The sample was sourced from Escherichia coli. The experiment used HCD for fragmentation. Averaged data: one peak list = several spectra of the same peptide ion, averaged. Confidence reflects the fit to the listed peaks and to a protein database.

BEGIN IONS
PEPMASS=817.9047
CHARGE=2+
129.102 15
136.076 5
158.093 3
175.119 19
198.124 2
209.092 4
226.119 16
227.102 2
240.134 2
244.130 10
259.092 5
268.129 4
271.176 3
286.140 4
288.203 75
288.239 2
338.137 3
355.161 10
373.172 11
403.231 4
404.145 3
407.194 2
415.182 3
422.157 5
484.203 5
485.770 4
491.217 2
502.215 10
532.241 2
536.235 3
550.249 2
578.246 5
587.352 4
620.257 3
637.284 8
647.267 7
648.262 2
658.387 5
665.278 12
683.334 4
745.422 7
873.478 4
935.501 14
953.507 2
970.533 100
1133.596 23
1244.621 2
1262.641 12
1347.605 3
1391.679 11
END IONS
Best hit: DKEEYPQSAAIDLR [99%]
Theoretical neutral mass: 1633.7948 Da
Share of listed intensity explained: 85%
Stretches of unproven order: D1-K2, A10-I11
Fragment annotation:
175.119 → y1
288.203 → y2
403.231 → y3
587.352 → y5
658.387 → y6
745.422 → y7
873.478 → y8
970.533 → y9
485.770 → y9^2+
1133.596 → y10
1262.641 → y11
1391.679 → y12
244.130 → b2
373.172 → b3
502.215 → b4
665.278 → b5
1347.605 → b12
158.093 → y1-NH3
271.176 → y2-NH3
953.507 → y9-NH3
1244.621 → y11-H2O
226.119 → b2-H2O
227.102 → b2-NH3
355.161 → b3-H2O
484.203 → b4-H2O
647.267 → b5-H2O
637.284 → a5
259.092 → internal EE
404.145 → internal EEY-H2O
422.157 → internal EEY
550.249 → internal KEEY
136.076 → imm Y
648.262 → b5-H2O isotope